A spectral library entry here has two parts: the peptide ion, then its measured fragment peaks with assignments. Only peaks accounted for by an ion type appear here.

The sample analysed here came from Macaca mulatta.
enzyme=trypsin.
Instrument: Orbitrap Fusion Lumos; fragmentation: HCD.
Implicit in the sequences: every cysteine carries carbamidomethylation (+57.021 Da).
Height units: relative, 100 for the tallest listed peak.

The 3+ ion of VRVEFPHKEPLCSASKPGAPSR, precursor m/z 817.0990
• 175.119 | 12 = y1
• 239.150 | 11 = b2-NH3
• 359.206 | 7 = y3
• 371.173 | 6 = int(PLC)
• 433.234 | 5 = b7^2
• 484.290 | 13 = b4
• 497.288 | 30 = b8^2
• 552.804 | 17 = b9-H2O^2
• 559.280 | 9 = y11^2
• 561.809 | 74 = b9^2
• 584.317 | 100 = y6
• 631.357 | 28 = b5
• 664.347 | 44 = y13^2
• 666.878 | 13 = b11^2
• 712.414 | 16 = y7
• 719.862 | 6 = y14-H2O^2
• 728.401 | 6 = b6
• 728.870 | 10 = y14^2
• 746.889 | 8 = b12^2
• 792.922 | 11 = y15^2
• 799.444 | 23 = y8
• 811.096 | 11 = p-H2O^3
• 811.431 | 18 = p-NH3^3
• 825.930 | 9 = b14^2
• 837.477 | 7 = a7
• 865.471 | 37 = b7
• 869.441 | 8 = b15^2
• 870.478 | 16 = y9
• 909.971 | 7 = y17^2
• 933.490 | 19 = b16^2
• 933.992 | 29 = b16^2+i
• 957.507 | 30 = y10
• 993.564 | 24 = b8
• 1117.541 | 36 = y11
• 1122.608 | 40 = b9
• 1230.626 | 9 = y12
• 1327.680 | 78 = y13
• 1456.744 | 21 = y14
Match probability: 0.99